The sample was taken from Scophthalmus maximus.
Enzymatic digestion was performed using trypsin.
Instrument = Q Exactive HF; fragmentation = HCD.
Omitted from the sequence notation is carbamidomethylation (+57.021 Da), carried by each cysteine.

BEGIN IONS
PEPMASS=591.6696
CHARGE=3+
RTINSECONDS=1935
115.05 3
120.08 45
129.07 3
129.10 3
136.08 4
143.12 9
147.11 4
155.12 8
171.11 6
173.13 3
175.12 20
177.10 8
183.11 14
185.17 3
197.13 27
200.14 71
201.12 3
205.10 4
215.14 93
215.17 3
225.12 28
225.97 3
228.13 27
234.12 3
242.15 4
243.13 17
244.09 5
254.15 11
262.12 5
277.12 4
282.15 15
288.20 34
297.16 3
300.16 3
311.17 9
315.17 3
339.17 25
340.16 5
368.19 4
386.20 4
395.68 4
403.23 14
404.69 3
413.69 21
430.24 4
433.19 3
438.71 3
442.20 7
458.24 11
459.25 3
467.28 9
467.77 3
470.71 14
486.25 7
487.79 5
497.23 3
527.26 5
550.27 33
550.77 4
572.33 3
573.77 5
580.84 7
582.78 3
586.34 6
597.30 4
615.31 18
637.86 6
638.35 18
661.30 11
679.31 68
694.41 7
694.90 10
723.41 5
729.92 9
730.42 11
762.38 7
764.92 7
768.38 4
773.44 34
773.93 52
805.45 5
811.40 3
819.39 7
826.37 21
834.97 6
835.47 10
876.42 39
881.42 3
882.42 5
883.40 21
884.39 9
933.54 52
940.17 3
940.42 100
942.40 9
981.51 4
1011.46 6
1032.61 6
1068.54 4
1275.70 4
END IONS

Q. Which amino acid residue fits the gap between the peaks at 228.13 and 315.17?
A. That is a gap of 87.04, so it matches serine (S) (residue mass 87.03).

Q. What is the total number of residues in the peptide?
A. A total of 15 residues.

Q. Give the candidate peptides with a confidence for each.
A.
- NLSAINQVPLHRPWK (confidence 99%)

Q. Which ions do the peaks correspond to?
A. {"y1-18": 129.10, "y1": 147.11, "a2": 200.14, "b2": 228.13, "b3-18": 297.16, "b3": 315.17, "b4-18": 368.19, "b4": 386.20, "y3": 430.24, "y7(2+)": 467.28, "y9-17(2+)": 572.33, "y9(2+)": 580.84, "y4": 586.34, "y10(2+)": 637.86, "y11(2+)": 694.41, "y5": 723.41, "y12(2+)": 729.92, "y12(2+) isotope": 730.42, "y13-17(2+)": 764.92, "y13(2+)": 773.44, "b14-17(2+)": 805.45, "y7": 933.54, "y8": 1032.61}
Looks chimeric with: ELGGFEM(+15.99)DLR (2+), giving y1 175.12, b2 243.13, y2 288.20, b3 300.16, y3 403.23, y4 550.27, y5 679.31, y6 826.37, y7 883.40, y8 940.42